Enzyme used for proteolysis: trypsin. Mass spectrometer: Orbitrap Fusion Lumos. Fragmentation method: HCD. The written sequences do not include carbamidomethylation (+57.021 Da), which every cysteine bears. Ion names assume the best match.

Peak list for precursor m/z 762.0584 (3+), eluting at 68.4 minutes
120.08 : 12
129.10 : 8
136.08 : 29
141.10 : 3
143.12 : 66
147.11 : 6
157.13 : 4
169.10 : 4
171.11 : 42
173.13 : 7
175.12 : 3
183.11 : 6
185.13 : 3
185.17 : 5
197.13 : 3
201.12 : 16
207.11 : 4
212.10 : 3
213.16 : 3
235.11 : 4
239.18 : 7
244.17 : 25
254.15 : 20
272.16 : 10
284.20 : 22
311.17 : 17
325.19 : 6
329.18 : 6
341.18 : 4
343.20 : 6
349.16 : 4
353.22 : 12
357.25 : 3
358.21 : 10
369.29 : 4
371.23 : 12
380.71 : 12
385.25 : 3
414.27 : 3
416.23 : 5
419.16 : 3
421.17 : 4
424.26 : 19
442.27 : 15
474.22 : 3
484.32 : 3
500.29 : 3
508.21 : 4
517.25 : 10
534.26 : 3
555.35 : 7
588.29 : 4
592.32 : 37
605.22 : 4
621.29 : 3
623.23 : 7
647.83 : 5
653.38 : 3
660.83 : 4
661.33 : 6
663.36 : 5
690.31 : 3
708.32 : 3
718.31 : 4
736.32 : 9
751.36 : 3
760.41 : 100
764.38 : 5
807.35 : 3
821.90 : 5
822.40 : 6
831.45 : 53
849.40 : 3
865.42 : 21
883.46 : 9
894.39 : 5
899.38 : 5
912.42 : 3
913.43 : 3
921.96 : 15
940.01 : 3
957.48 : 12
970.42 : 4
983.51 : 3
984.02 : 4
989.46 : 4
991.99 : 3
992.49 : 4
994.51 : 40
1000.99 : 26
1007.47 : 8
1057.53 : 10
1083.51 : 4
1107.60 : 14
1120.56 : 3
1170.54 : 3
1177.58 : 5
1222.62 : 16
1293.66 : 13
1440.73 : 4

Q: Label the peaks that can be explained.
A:
| m/z | ion |
|---|---|
| 120.08 | imm. F |
| 129.10 | y1-18 |
| 136.08 | imm. Y |
| 141.10 | AP-28 internal |
| 143.12 | a2 |
| 147.11 | y1 |
| 157.13 | AL-28 internal |
| 169.10 | AP internal |
| 171.11 | b2 |
| 173.13 | IS-28 internal |
| 183.11 | IS-18 internal |
| 185.13 | AL internal |
| 185.17 | VI-28 internal |
| 201.12 | IS internal |
| 207.11 | SF-28 internal |
| 212.10 | NP internal |
| 213.16 | VI internal |
| 235.11 | SF internal |
| 244.17 | y2 |
| 254.15 | ISA-18 internal |
| 272.16 | ISA internal |
| 284.20 | b3 |
| 341.18 | y3-17 |
| 349.16 | PHN internal |
| 353.22 | b4-18 |
| 358.21 | y3 |
| 371.23 | b4 |
| 380.71 | y7(2+) |
| 385.25 | ISAL internal |
| 414.27 | a5 |
| 416.23 | y8(2+) |
| 421.17 | DSFA internal |
| 424.26 | b5-18 |
| 442.27 | b5 |
| 517.25 | PAPHN internal |
| 555.35 | b6 |
| 592.32 | y5 |
| 663.36 | y6 |
| 760.41 | y7 |
| 764.38 | y14(2+) |
| 821.90 | y15(2+) |
| 822.40 | y15(2+) M+1 |
| 831.45 | y8 |
| 865.42 | y16(2+) |
| 921.96 | y17(2+) |
| 957.48 | y18(2+) |
| 991.99 | y19-18(2+) |
| 992.49 | y19-18(2+) M+1 |
| 994.51 | y9 |
| 1000.99 | y19(2+) |
| 1057.53 | y20(2+) |
| 1107.60 | y10 |
| 1177.58 | b12 |
| 1222.62 | y11 |
| 1293.66 | y12 |
| 1440.73 | y13 |

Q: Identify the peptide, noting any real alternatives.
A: AVISALSDSFADLYAPAPHNPK [99%]

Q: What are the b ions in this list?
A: b2, b3, b4, b5, b6 and b12.